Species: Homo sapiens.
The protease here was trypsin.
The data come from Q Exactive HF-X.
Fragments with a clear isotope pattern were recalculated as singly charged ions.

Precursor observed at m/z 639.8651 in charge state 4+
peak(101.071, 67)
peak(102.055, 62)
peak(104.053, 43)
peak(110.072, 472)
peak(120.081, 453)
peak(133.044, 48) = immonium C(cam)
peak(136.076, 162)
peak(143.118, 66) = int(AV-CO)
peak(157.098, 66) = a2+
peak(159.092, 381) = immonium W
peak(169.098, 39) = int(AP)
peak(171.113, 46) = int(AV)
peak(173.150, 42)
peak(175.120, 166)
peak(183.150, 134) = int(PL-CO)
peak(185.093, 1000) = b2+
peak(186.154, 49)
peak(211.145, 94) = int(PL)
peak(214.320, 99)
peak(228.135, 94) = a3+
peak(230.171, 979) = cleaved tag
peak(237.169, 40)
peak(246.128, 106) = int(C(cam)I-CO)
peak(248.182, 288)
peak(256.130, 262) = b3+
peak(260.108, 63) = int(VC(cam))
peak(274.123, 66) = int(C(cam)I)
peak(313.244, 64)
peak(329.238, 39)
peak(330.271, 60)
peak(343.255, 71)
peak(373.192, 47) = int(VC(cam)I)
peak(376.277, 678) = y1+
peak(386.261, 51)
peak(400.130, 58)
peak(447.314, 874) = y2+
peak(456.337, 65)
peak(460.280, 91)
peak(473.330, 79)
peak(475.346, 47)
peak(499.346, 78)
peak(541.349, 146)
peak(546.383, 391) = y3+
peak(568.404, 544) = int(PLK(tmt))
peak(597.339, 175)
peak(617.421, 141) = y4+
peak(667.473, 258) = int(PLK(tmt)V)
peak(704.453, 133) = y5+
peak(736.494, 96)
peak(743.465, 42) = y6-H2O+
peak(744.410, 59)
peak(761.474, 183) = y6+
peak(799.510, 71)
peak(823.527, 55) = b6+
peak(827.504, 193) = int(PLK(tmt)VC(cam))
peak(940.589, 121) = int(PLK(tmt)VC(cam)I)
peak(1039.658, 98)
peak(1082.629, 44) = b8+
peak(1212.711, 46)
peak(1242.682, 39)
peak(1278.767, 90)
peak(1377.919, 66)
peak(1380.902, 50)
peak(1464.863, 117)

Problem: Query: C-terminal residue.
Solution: Lysine (K)

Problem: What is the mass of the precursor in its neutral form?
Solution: 2555.431 Da [(m/z − 1.00728) × 4].

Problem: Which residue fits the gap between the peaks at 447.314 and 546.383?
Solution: For a gap of 99.069, the match is valine (V), with residue mass 99.068.

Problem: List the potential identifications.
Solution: (ac)-AAAPLK(tmt)VC(cam)IVGSGNWGSAVAK(tmt)
Conf.: 0.99